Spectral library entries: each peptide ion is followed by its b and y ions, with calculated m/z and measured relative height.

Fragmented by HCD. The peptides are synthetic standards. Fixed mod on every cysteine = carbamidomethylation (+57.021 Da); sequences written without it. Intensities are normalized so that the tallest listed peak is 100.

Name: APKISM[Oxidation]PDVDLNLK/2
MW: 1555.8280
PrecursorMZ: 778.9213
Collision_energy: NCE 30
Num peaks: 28
147.113 26 y_1
169.097 34 b_2
260.197 25 y_2
297.192 78 b_3
374.240 24 y_3
410.276 85 b_4
487.324 47 y_4
497.308 19 b_5
535.763 8 b_10²⁺
592.305 4 b_11²⁺
602.351 16 y_5
644.344 44 b_6
649.326 10 b_12²⁺
694.876 70 y_12²⁺
701.419 18 y_6
705.869 6 b_13²⁺
743.403 56 y_13²⁺
816.446 4 y_7
856.423 8 b_8
913.499 100 y_8
955.492 7 b_9
1060.534 21 y_9
1070.519 25 b_10
1147.566 82 y_10
1183.603 7 b_11
1260.650 32 y_11
1297.646 9 b_12
1388.745 11 y_12

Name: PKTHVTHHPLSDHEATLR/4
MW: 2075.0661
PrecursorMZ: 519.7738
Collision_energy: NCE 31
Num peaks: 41
175.119 7 y_1
226.155 22 b_2
288.203 3 y_2
327.203 4 b_3
363.698 15 y_6²⁺
380.200 9 y_10³⁺
389.251 12 y_3
401.222 4 b_7²⁺
421.212 4 y_7²⁺
425.886 18 y_11³⁺
460.288 39 y_4
464.262 3 b_4
464.728 13 y_8²⁺
469.751 27 b_8²⁺
471.573 4 y_12³⁺
496.588 13 b_13³⁺
505.255 4 y_13³⁺
521.270 10 y_9²⁺
538.278 6 y_14³⁺
539.602 10 b_14³⁺
563.281 4 b_15³⁺
569.796 100 y_10²⁺
574.820 1 b_10²⁺
583.964 19 y_15³⁺
589.330 27 y_5
617.647 49 y_16³⁺
638.326 12 y_11²⁺
660.345 16 y_17³⁺
664.378 1 b_6
675.849 22 b_12²⁺
706.855 3 y_12²⁺
726.389 7 y_6
744.379 4 b_13²⁺
757.379 6 y_13²⁺
801.437 15 b_7
806.913 7 y_14²⁺
841.416 4 y_7
928.448 15 y_8
938.495 3 b_8
1041.532 3 y_9
1138.585 7 y_10

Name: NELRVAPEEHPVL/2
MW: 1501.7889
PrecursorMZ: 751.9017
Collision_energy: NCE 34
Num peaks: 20
132.102 7 y_1
231.170 11 y_2
244.093 7 b_2
328.223 70 y_3
357.177 3 b_3
465.282 6 y_4
513.278 6 b_4
519.764 3 b_9²⁺
588.294 66 b_10²⁺
594.325 3 y_5
612.346 3 b_5
630.359 6 y_11²⁺
636.820 22 b_11²⁺
683.383 17 b_6
686.354 23 b_12²⁺
820.420 8 y_7
891.457 3 y_8
909.479 24 b_8
1038.521 100 b_9
1175.580 81 b_10

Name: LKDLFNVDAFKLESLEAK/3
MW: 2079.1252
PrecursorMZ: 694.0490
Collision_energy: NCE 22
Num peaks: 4
218.150 14 y_2
242.186 29 b_2
805.925 14 y_14²⁺
919.980 100 y_16²⁺

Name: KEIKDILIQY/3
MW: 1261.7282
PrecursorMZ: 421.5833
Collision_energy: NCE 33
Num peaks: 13
182.081 100 y_1
258.145 6 b_2
307.679 2 b_5²⁺
310.140 2 y_2
364.221 18 b_6²⁺
371.229 20 b_3
420.763 13 b_7²⁺
477.305 3 b_8²⁺
499.324 9 b_4
614.351 17 b_5
727.435 36 b_6
840.519 44 b_7
953.603 4 b_8

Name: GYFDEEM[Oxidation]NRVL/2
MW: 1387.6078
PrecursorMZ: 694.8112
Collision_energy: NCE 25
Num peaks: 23
132.102 5 y_1
221.092 45 b_2
231.170 15 y_2
368.160 22 b_3
387.271 12 y_3
453.721 4 y_7²⁺
483.187 13 b_4
501.314 22 y_4
511.235 3 y_8²⁺
579.730 48 b_9²⁺
584.769 75 y_9²⁺
612.230 10 b_5
629.264 24 b_10²⁺
648.350 31 y_5
666.300 5 y_10²⁺
741.273 6 b_6
777.392 47 y_6
906.435 44 y_7
1002.351 2 b_8
1021.462 100 y_8
1158.452 19 b_9
1168.530 46 y_9
1257.521 4 b_10

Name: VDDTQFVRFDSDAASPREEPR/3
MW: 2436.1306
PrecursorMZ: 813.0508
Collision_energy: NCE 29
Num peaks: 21
175.119 7 y_1
215.103 2 b_2
272.172 100 y_2
330.130 2 b_3
392.209 3 y_6²⁺
401.214 3 y_3
431.177 1 b_4
435.725 1 y_7²⁺
506.762 63 y_9²⁺
559.236 1 b_5
607.792 22 y_11²⁺
665.305 1 y_12²⁺
706.304 1 b_6
738.839 4 y_13²⁺
805.373 2 b_7
954.448 2 b_17²⁺
1018.969 6 b_18²⁺
1083.490 76 b_19²⁺
1132.017 2 b_20²⁺
1223.569 9 b_10
1425.628 15 b_12

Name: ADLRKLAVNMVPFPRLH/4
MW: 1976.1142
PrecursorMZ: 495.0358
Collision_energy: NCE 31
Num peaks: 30
156.077 16 y_1
187.071 3 b_2
261.661 11 y_4²⁺
269.161 2 y_2
327.866 1 b_9³⁺
349.221 4 b_6²⁺
383.722 30 y_6²⁺
384.740 6 b_7²⁺
425.262 4 y_3
433.256 8 y_7²⁺
434.274 7 b_8²⁺
456.257 4 b_4
491.296 33 b_9²⁺
498.776 5 y_8²⁺
522.315 90 y_4
555.797 1 y_9²⁺
556.816 37 b_10²⁺
570.328 2 b_15³⁺
584.352 5 b_5
605.332 2 y_10²⁺
606.350 20 b_11²⁺
608.022 1 b_16³⁺
654.876 1 b_12²⁺
669.383 12 y_5
697.436 5 b_6
766.436 100 y_6
865.504 5 y_7
867.541 4 b_8
981.584 1 b_9
996.545 2 y_8

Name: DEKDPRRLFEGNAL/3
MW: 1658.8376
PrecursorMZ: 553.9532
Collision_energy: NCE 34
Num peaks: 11
132.102 12 y_1
203.139 4 y_2
245.077 2 b_2
373.172 7 b_3
488.199 37 b_4
586.830 100 y_10²⁺
643.828 1 b_10²⁺
672.339 4 b_11²⁺
708.391 2 y_12²⁺
729.360 21 b_12²⁺
764.879 7 b_13²⁺

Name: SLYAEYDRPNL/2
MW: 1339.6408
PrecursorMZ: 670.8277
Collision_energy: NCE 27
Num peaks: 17
201.123 39 b_2
343.198 12 y_3
364.187 27 b_3
435.224 9 b_4
453.719 2 y_7²⁺
489.238 2 y_8²⁺
499.299 13 y_4
548.259 3 b_9²⁺
564.266 6 b_5
570.770 24 y_9²⁺
614.326 29 y_5
777.389 71 y_6
906.432 83 y_7
977.469 100 y_8
998.458 13 b_8
1095.510 3 b_9
1140.532 66 y_9

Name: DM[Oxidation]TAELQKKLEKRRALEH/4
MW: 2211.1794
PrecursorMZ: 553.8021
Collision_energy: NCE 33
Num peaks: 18
156.077 80 y_1
263.070 31 b_2
285.119 3 y_2
364.117 4 b_3
455.272 42 y_7²⁺
469.956 7 y_11³⁺
519.794 3 y_8²⁺
550.337 24 y_13³⁺
576.336 13 y_9²⁺
593.351 37 y_14³⁺
617.030 65 y_15³⁺
640.383 23 y_10²⁺
650.713 100 y_16³⁺
704.431 20 y_11²⁺
768.460 21 y_12²⁺
825.002 17 y_13²⁺
889.523 18 y_14²⁺
925.042 4 y_15²⁺

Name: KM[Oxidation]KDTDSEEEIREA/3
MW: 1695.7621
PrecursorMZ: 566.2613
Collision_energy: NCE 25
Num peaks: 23
276.138 6 b_2
368.171 57 b_6²⁺
373.688 6 y_6²⁺
375.199 37 y_3
411.687 20 b_7²⁺
476.208 59 b_8²⁺
481.725 7 y_8²⁺
488.283 64 y_4
540.729 63 b_9²⁺
589.762 5 y_10²⁺
605.251 47 b_10²⁺
617.325 92 y_5
620.307 6 b_5
661.793 15 b_11²⁺
711.323 10 y_12²⁺
735.334 13 b_6
739.843 14 b_12²⁺
746.368 100 y_6
784.841 30 y_13²⁺
804.365 9 b_13²⁺
875.411 26 y_7
951.409 9 b_8
962.443 32 y_8

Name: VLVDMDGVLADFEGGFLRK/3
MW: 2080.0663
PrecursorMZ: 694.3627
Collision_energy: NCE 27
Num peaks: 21
213.160 33 b_2
312.228 3 b_3
427.255 3 b_4
477.264 1 y_8²⁺
570.296 2 y_10²⁺
626.838 6 y_11²⁺
676.372 2 y_12²⁺
677.409 5 y_6
704.883 17 y_13²⁺
730.344 2 b_7
762.396 16 y_14²⁺
806.452 3 y_7
827.917 24 y_15²⁺
885.430 59 y_16²⁺
934.964 100 y_17²⁺
953.520 7 y_8
991.506 12 y_18²⁺
1068.547 8 y_9
1139.584 10 y_10
1252.668 11 y_11
1408.758 2 y_13

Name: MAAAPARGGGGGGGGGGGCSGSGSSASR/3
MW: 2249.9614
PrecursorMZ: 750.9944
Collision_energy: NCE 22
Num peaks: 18
203.085 11 b_2
274.122 17 b_3
345.159 22 b_4
478.199 6 y_10²⁺
564.274 6 y_6
591.775 6 b_16²⁺
592.241 6 y_14²⁺
620.286 6 b_17²⁺
708.327 8 y_8
728.812 11 b_19²⁺
772.328 8 b_20²⁺
795.359 14 y_9
844.355 6 b_22²⁺
953.912 100 y_24²⁺
989.431 17 y_25²⁺
1012.411 6 y_11
1024.949 36 y_26²⁺
1060.468 8 y_27²⁺